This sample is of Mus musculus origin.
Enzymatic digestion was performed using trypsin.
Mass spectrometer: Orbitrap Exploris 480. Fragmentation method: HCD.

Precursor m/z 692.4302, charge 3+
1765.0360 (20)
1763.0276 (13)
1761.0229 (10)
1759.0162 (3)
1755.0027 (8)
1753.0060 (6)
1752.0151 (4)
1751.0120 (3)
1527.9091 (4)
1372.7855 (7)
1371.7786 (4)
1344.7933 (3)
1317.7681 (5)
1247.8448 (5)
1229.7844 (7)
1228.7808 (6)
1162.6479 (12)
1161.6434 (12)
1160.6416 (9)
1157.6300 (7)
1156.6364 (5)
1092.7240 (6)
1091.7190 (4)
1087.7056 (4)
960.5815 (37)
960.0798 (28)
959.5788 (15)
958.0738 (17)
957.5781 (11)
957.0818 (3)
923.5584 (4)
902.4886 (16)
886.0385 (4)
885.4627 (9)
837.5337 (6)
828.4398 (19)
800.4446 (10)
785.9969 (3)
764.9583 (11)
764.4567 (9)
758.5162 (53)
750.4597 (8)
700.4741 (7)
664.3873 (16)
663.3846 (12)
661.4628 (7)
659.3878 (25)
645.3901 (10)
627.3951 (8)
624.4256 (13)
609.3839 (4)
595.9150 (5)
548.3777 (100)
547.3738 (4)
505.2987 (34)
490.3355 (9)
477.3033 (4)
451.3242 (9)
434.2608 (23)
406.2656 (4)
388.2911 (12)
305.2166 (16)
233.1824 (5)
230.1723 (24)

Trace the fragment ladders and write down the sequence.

The neutral mass is 2074.269 Da for the 3+ precursor at m/z 692.4302.

Here is the y series, read from the C-terminus and starting from water plus a proton (19.018):
y1 451.3242: +432.3064 = K(+304.21)
y2 548.3777: +97.0535 = P
y3 661.4628: +113.0851 = L/I
y4 758.5162: +97.0534 = P
y6 1247.8448: +489.3286 = a gap that could be G + K(+304.21)
Remaining mass between the last y ion and MH+: 827.43 = a gap that this step does not resolve

b ladder (N-terminus first), start = proton (1.007):
b1 434.2608: +433.2535 = E with the terminal +304.21
b2 505.2987: +71.0379 = A
b4 828.4398: +323.1411 = a gap that could be H + W
b5 885.4627: +57.0229 = G
b6 1317.7681: +432.3054 = K(+304.21)
b8 1527.9091: +210.1410 = a gap that could be L/I + P
The whole peptide (MH+ - H2O) lies 529.36 above the last b ion, matching a gap that could be K(+304.21) + P

What the steps support is (tmtpro)-EA[323.1411 Da]GK(tmtpro)PLPK(tmtpro); they leave the rest open. Read L as L or I.

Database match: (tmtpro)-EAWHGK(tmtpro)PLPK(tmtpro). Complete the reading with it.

323.1411 = WH (calculated 323.138)
Calculated mass 2074.251 Da; observed 2074.269 Da.

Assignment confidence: 99%
What each peak is:
mz,ion
305.22,cleaved tag
406.27,a1
434.26,b1
451.32,y1
477.30,a2
490.34,int(GK(tmtpro))
505.30,b2
548.38,y2
595.92,y5 2+
624.43,y6 2+
627.40,int(HGK(tmtpro))
659.39,b6 2+
661.46,y3
663.38,a3
700.47,int(GK(tmtpro)PL)
758.52,y4
764.46,b8 2+
764.96,b8 2+ 13C
786.00,y8 2+
800.44,a4
828.44,b4
885.46,b5
1247.84,y6
1317.77,b6
1527.91,b8